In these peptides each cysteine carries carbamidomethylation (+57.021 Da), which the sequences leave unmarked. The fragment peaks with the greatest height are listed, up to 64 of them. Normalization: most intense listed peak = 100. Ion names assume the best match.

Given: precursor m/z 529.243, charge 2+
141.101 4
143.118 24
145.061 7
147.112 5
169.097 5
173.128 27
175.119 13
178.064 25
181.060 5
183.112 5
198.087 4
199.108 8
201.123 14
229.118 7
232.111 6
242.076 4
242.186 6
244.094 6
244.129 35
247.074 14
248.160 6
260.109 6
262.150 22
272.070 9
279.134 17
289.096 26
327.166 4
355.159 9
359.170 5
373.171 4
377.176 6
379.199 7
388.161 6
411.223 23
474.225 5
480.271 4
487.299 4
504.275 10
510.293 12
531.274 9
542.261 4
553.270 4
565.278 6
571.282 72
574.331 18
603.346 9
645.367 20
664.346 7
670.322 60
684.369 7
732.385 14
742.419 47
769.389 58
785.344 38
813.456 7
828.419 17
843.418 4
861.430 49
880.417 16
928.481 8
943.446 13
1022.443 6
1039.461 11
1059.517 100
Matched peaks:
mz,ion
272.07,b2-NH3
289.10,b2
388.16,b3
411.22,y3
510.29,y4
565.28,internal-CVK[Methyl]Y
670.32,y5
769.39,y6
880.42,y7-NH3
Best candidate: CQVCVK[Methyl]YS
Conf.: 0.85
PTMs: methylation on K6 | Elemental formula: C44H72N12O14S2 | Theoretical neutral mass: 1056.4732 Da | Backbone bonds with an ion: 4 of 7 | Protein match: Collagen alpha-4(IV) chain (COL4A4, P53420) | Position in protein: 1683-1690 | Stretches of unproven order: C1-Q2, K6-S8

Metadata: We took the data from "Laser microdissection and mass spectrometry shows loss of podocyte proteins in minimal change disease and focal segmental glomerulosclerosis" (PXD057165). The sample under study is from Homo sapiens. Observational proteomic study comparing podocyte proteins in laser-microdissected glomeruli from kidney biopsies of adults with minimal change disease and primary focal segmental glomerulosclerosis against membranous nephropathy (proteinuric control) and time-zero kidney transplant biopsies (nonproteinuric control). Each case was processed and analysed separately by label-free LC-MS/MS. Conditions of this sample: material: kidney glomeruli (laser-microdissected, FFPE biopsy); clinical group: membranous nephropathy. Digest: trypsin. The measurements were made on Q Exactive.